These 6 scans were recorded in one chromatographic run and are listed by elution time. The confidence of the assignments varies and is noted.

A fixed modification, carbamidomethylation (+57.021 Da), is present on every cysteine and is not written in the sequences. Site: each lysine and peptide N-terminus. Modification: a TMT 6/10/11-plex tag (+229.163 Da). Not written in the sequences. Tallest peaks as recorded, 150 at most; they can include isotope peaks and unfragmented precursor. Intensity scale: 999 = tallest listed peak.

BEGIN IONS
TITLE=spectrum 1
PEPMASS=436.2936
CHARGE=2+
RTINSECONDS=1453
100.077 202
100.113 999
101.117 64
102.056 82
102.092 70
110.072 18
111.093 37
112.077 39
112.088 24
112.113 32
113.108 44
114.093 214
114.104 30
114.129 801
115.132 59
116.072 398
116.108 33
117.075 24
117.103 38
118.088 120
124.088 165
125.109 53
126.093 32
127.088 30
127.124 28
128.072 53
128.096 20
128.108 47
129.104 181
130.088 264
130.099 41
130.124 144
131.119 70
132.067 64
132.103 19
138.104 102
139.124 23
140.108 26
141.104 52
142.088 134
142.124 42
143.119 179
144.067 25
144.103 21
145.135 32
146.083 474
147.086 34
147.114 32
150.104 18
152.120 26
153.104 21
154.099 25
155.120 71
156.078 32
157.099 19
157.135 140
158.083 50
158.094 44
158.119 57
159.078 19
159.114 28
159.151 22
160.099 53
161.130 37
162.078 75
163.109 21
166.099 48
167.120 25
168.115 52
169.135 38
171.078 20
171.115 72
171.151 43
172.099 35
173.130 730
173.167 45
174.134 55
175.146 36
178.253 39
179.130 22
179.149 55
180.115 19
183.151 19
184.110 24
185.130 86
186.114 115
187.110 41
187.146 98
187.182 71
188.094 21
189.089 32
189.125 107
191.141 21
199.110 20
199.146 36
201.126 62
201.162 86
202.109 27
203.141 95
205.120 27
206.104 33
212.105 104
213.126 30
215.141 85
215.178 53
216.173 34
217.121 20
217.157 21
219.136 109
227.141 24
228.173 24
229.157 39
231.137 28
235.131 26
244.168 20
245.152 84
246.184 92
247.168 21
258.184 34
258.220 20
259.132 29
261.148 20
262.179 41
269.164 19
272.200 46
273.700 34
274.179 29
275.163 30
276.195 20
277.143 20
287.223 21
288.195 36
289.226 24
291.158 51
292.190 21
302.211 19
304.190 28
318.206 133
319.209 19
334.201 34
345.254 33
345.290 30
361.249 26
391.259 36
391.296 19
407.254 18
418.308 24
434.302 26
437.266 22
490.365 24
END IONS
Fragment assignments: no ion series assigned
Rank 1: no reliable match

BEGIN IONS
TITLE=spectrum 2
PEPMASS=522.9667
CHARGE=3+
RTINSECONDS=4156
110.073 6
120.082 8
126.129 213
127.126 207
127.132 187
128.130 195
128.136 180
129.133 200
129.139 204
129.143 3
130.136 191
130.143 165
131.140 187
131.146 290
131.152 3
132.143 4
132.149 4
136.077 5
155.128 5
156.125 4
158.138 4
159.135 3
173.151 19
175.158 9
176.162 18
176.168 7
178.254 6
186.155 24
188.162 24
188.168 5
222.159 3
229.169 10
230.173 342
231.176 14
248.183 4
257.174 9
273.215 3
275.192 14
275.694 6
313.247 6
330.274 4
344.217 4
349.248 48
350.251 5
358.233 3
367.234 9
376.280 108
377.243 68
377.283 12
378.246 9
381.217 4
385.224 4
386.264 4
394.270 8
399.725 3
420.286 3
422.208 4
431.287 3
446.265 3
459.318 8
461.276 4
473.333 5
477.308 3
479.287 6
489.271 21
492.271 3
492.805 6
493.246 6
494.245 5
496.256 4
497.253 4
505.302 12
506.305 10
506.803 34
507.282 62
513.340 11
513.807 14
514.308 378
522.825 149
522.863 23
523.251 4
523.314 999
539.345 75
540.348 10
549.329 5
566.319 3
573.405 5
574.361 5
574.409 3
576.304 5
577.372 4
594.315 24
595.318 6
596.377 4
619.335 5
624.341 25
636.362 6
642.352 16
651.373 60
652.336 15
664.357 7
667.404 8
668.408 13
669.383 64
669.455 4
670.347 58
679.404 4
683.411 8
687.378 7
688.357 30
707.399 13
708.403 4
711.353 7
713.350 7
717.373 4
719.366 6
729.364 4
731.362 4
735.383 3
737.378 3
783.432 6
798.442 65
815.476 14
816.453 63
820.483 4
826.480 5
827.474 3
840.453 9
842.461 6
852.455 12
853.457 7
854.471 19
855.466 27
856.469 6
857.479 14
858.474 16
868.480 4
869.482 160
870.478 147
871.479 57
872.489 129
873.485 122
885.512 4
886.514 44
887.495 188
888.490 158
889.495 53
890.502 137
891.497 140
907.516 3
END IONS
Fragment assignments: y1 = 376.28; y2 = 513.34; y2++ = 257.17; b1 = 344.22; b2 = 507.28; b3 = 594.32; b4 = 707.40; b5 = 820.48; b6 = 907.52; y3-CH4SO = 596.38; y4-CH4SO = 683.41; b2-H2O = 489.27; b3-H2O = 576.30; a2 = 479.29; a3 = 566.32; a4 = 679.40; Imm-H = 110.07; Imm-Y = 136.08; intact tag = 230.17; reporter ion = 126.13; reporter ion = 127.13; reporter ion = 127.13; reporter ion = 128.13; reporter ion = 128.14; reporter ion = 129.13; reporter ion = 129.14; reporter ion = 129.14; reporter ion = 130.14; reporter ion = 130.14; reporter ion = 131.14; reporter ion = 131.15; reporter ion = 131.15; reporter ion isotope = 132.14; reporter ion isotope = 132.15; intact tag isotope = 231.18; y1 isotope = 377.28; b3 isotope = 595.32; b4 isotope = 708.40
Rank 1: NYSILSM(ox)HK
Confidence: 75%
Other candidates: none in contention

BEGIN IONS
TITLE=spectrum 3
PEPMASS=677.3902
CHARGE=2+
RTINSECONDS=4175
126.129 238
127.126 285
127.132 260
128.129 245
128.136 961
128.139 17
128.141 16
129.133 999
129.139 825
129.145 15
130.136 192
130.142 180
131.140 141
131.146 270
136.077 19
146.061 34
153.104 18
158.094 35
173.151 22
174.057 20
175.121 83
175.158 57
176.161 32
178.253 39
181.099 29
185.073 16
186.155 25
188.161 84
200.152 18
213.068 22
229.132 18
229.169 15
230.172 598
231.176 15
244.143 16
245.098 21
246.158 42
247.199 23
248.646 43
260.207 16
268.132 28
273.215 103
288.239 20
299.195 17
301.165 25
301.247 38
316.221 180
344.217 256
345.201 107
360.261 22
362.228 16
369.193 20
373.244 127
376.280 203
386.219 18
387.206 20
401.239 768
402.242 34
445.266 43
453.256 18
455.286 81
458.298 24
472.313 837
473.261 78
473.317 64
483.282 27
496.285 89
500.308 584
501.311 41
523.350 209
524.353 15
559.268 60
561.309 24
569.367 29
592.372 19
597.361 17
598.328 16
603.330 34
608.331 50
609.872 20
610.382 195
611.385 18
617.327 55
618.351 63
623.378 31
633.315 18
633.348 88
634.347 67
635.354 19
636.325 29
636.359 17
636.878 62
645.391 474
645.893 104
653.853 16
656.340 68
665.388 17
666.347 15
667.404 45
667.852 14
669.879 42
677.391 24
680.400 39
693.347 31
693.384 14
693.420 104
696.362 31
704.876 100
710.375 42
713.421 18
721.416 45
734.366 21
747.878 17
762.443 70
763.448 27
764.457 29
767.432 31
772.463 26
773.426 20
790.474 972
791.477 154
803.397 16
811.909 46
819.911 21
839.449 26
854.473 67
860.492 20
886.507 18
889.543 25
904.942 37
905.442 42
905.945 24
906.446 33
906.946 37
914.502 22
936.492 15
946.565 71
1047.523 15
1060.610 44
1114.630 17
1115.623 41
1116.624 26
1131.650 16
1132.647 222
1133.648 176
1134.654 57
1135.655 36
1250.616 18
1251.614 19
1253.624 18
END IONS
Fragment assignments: y1 = 376.28; y2 = 523.35; y3 = 610.38; y5 = 854.47; b1 = 344.22; b2 = 401.24; b3 = 500.31; b4 = 597.36; y3-H2O = 592.37; y4-CH4SO = 693.42; y5-CH4SO = 790.47; y6-CH4SO = 889.54; y7-CH4SO = 946.57; b3-NH3 = 483.28; b5-CH4SO = 680.40; b6-CH4SO = 767.43; b7-CH4SO = 914.50; a1 = 316.22; a2 = 373.24; a3 = 472.31; a4 = 569.37; precursor-CH4SO++ = 645.39; precursor++ = 677.39; intact tag = 230.17; reporter ion = 126.13; reporter ion = 127.13; reporter ion = 127.13; reporter ion = 128.13; reporter ion = 128.14; reporter ion = 128.14; reporter ion = 128.14; reporter ion = 129.13; reporter ion = 129.14; reporter ion = 129.15; reporter ion = 130.14; reporter ion = 130.14; reporter ion = 131.14; reporter ion = 131.15; intact tag isotope = 231.18; b2 isotope = 402.24; a3 isotope = 473.32; b3 isotope = 501.31; y2 isotope = 524.35; y3 isotope = 611.39; precursor-CH4SO++ isotope = 645.89; y5-CH4SO isotope = 791.48
Rank 1: NGVPM(ox)SFK
Confidence: 90%
Other candidates: none in contention

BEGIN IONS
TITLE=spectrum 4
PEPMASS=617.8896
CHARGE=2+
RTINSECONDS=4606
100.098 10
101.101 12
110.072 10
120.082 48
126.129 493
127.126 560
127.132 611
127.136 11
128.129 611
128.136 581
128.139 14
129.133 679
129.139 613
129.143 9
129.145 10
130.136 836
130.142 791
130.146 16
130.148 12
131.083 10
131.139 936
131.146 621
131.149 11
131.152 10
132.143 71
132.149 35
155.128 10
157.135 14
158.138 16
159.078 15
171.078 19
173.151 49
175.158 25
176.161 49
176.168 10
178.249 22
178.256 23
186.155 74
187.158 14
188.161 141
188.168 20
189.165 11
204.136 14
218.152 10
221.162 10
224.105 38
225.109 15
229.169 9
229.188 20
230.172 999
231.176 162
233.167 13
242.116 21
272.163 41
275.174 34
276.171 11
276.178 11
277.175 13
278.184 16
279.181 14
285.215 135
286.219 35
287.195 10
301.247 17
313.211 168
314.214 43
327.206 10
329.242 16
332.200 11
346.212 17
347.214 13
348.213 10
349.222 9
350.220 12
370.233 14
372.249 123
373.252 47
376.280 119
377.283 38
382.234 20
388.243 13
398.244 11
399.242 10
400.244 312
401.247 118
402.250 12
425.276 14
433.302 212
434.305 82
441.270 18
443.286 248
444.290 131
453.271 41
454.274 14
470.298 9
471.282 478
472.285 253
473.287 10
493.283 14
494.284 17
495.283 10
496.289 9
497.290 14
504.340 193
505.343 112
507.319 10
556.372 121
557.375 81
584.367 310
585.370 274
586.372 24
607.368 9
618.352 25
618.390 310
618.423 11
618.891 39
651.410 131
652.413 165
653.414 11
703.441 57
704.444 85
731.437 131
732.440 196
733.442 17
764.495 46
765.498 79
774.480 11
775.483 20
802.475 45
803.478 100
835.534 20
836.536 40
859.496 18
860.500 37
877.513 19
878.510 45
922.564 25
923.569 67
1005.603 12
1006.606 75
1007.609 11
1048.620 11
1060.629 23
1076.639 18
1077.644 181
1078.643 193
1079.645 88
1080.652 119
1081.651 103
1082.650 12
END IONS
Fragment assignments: y1 = 376.28; y2 = 433.30; y3 = 504.34; b1 = 287.20; b5 = 731.44; b6 = 802.48; b7 = 859.50; b2-CH4SO = 370.23; a5 = 703.44; a6 = 774.48; intact tag = 230.17; reporter ion = 126.13; reporter ion = 127.13; reporter ion = 127.13; reporter ion = 127.14; reporter ion = 128.13; reporter ion = 128.14; reporter ion = 128.14; reporter ion = 129.13; reporter ion = 129.14; reporter ion = 129.14; reporter ion = 129.15; reporter ion = 130.14; reporter ion = 130.14; reporter ion = 130.15; reporter ion = 130.15; reporter ion = 131.14; reporter ion = 131.15; reporter ion = 131.15; reporter ion = 131.15; intact tag isotope = 231.18; y1 isotope = 377.28; y2 isotope = 434.31; y3 isotope = 505.34
Rank 1: GM(ox)IIAAGK
Confidence: 35%
Other candidates: PAVSFAGK 10%

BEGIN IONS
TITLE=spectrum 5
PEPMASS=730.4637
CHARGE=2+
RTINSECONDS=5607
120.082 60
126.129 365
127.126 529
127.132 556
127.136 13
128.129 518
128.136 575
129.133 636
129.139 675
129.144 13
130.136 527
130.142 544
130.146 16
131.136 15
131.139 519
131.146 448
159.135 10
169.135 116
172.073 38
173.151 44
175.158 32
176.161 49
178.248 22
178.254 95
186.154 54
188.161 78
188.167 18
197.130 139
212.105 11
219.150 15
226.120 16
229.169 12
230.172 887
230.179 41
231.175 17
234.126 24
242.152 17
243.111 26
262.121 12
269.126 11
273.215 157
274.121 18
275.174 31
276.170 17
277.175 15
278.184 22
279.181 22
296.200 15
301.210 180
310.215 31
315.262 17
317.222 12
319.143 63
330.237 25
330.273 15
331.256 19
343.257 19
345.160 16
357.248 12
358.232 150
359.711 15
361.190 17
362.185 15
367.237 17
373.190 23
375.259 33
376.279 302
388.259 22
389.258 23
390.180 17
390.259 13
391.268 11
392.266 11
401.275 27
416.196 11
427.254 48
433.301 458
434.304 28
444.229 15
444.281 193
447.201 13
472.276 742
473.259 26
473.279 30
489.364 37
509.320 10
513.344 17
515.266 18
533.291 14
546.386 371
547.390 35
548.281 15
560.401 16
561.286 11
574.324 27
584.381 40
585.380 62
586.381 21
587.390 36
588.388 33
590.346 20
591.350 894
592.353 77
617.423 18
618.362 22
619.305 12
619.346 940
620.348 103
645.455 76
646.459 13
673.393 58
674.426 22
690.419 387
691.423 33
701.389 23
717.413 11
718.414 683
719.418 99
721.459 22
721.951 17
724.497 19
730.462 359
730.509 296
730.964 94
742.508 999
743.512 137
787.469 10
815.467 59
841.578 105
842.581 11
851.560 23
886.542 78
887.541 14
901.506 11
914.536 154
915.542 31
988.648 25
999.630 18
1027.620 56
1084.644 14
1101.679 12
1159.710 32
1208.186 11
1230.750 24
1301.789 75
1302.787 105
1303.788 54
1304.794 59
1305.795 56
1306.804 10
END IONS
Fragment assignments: no ion series assigned
Rank 1: unidentified

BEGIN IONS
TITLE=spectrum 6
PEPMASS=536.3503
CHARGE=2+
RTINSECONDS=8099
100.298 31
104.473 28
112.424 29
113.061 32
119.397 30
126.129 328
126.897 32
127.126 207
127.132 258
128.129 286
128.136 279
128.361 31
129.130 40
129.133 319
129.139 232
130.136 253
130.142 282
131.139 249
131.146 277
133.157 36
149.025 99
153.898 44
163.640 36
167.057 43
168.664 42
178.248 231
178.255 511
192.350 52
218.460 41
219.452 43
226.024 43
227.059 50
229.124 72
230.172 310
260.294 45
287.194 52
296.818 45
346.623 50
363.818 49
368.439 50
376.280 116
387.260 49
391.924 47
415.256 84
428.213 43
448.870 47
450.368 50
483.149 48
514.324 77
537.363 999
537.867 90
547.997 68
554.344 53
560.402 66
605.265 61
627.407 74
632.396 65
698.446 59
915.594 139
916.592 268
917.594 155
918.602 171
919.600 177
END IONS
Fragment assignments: no ion series assigned
Rank 1: no reliable match

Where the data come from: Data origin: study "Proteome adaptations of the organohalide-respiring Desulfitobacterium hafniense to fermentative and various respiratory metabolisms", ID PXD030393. Biological source: Desulfitobacterium hafniense DCB-2. Desulfitobacterium hafniense strain DCB-2 was grown in six conditions (pyruvate fermentation and five respiratory combinations of electron donors: pyruvate, lactate, H2; and acceptors: fumarate, the organohalide 3-chloro-4-hydroxyphenylacetate) to identify proteins linked to each energy metabolism. Triplicate cultures (18 samples) were split over two TMT10plex sets with a pooled bridge channel, each set fractionated into 12 OFF-Gel fractions. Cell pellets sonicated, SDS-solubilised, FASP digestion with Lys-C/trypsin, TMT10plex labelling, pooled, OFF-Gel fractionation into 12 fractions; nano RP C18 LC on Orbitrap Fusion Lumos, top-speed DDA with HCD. Recorded for this sample: strain: DCB-2; material: cells; extract: OFF-Gel peptide fraction; fraction: 12. Cleavage enzyme: trypsin. Measured on Orbitrap Fusion Lumos (HCD).